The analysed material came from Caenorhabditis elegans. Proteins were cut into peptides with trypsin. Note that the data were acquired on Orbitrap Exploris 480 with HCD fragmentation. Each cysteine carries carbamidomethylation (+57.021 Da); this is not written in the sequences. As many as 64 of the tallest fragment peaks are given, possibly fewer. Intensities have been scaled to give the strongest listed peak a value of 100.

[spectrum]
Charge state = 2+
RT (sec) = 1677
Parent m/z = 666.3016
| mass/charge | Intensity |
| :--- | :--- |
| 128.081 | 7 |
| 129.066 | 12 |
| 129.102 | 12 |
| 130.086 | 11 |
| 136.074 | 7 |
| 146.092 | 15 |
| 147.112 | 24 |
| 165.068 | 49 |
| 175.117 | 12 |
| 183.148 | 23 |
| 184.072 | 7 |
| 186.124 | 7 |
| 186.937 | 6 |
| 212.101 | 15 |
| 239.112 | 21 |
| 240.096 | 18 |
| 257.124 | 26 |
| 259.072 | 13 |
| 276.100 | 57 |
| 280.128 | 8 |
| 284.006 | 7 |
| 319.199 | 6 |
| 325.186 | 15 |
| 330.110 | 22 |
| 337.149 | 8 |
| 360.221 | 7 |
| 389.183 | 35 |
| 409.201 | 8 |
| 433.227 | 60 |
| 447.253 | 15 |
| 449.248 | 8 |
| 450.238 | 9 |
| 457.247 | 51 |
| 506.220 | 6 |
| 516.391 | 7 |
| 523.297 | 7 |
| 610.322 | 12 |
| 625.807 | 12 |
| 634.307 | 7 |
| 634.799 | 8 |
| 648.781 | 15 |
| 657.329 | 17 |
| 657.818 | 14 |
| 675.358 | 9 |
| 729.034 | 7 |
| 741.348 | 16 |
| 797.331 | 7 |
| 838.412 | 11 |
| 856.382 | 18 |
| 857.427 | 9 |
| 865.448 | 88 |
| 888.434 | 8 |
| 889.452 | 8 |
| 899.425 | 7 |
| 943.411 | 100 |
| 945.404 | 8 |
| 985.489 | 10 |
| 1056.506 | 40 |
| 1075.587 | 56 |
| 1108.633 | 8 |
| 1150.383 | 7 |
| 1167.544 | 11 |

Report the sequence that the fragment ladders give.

Taking the precursor at m/z 666.3016 with its charge of 2+, we get a neutral mass of 1330.589 Da.

y series from the C-terminal end, starting value H2O + H+ (19.018):
y1 147.112: +128.094 = K
y3 360.221: +213.109 = a mass that would fit G + R, or N + V
y4 447.253: +87.032 = S
y5 610.322: +163.069 = Y
y6 741.348: +131.026 = M
y7 856.382: +115.034 = D
y8 943.411: +87.029 = S
y9 1056.506: +113.095 = L/I
From the last y ion to the whole peptide (MH+): 275.09 = a mass that would fit M(+15.99) + Q

b ladder, read from the N-terminal end, beginning with a proton (1.007):
b2 276.100: +275.093 = a mass that would fit M(+15.99) + Q
b3 389.183: +113.083 = L/I

These singly charged ions give only part of the sequence: [275.093]LSDMYS[213.109]K. L stands for leucine or isoleucine, which have the same mass.

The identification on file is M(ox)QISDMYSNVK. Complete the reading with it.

M(ox)Q accounts for the 275.093 gap (calc. 275.094).
NV accounts for the 213.109 gap (calc. 213.111).
The peptide's calculated mass is 1330.590 Da.

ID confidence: confident
Marked peaks: y8 (943.411) | b2 (276.100) | y9 (1056.506) | b3 (389.183) | y1 (147.112) | y7 (856.382) | y6 (741.348) | b2-CH4SO (212.101) | y4 (447.253) | b3-CH4SO (325.186) | b2-NH3 (259.072) | y1-H2O (129.102) | y5 (610.322) | y1-NH3 (130.086) | immonium Y (136.074) | y3 (360.221)